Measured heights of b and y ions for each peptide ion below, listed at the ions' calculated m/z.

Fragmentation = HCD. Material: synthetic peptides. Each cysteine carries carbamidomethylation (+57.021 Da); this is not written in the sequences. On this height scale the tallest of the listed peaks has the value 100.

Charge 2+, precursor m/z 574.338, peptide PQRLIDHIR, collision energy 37
175.119 71 y1
226.119 15 b2
288.203 4 y2
362.211 4 b6++
382.220 11 b3
425.262 100 y3
430.741 26 b7++
461.783 7 y7++
487.283 4 b8++
495.304 2 b4
525.812 8 y8++
540.289 9 y4
608.388 4 b5
653.373 9 y5
723.415 99 b6
766.457 17 y6
860.474 24 b7
973.558 8 b8

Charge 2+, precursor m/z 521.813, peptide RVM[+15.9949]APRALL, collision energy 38
132.102 70 y1
245.186 58 y2
256.177 19 b2
364.205 100 b6++
399.724 30 b7++
403.212 16 b3
456.266 35 b8++
474.249 93 b4
569.377 81 y5
571.302 9 b5
640.414 91 y6
787.449 30 y7
886.518 26 y8

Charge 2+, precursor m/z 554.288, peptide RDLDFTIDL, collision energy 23
132.102 18 y1
247.129 80 y2
360.213 3 y3
374.685 8 b6++
431.227 4 b7++
488.740 4 b8++
500.246 5 b4
647.315 20 b5
748.362 58 b6
861.446 100 b7
976.473 50 b8

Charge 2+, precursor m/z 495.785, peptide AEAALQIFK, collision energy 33
147.113 22 y1
201.087 100 b2
272.124 29 b3
294.181 34 y2
324.708 3 y5++
343.161 6 b4
407.265 32 y3
456.245 2 b5
460.266 2 y8++
535.324 24 y4
584.304 1 b6
648.408 36 y5
719.445 38 y6
790.482 95 y7
919.525 6 y8

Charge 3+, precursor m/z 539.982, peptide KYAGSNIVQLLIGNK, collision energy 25
147.113 2 y1
261.156 4 y2
272.676 2 y5++
311.153 2 b6++
318.177 27 y3
329.218 3 y6++
363.203 1 b3
367.695 19 b7++
393.248 7 y7++
417.229 15 b8++
431.261 34 y4
442.782 8 y8++
481.259 12 b9++
507.256 2 b5
537.801 15 b10++
544.345 37 y5
594.343 7 b11++
621.299 49 b6
650.885 1 b12++
657.429 42 y6
734.383 100 b7
785.488 89 y7
833.452 22 b8
884.556 22 y8
961.510 15 b9
1074.594 7 b10
1187.678 2 b11

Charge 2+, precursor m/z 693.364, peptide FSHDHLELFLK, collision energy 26
147.113 28 y1
235.108 6 b2
260.197 23 y2
372.167 14 b3
407.265 9 y3
487.194 14 b4
490.235 21 b8++
520.349 10 y4
563.769 29 b9++
576.314 100 y9++
619.830 31 y10++
624.253 7 b5
649.392 6 y5
737.337 7 b6
762.476 12 y6
866.379 14 b7
899.535 24 y7
979.463 24 b8
1014.562 32 y8
1126.532 40 b9
1151.621 5 y9
1239.616 20 b10

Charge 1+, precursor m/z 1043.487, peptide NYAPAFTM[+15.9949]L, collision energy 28
278.114 11 b2
279.137 7 y2
349.151 14 b3
380.185 12 y3
446.203 2 b4
517.241 4 b5
527.253 10 y4
598.291 1 y5
664.309 6 b6
695.343 100 y6
765.357 4 b7
766.380 18 y7
912.392 2 b8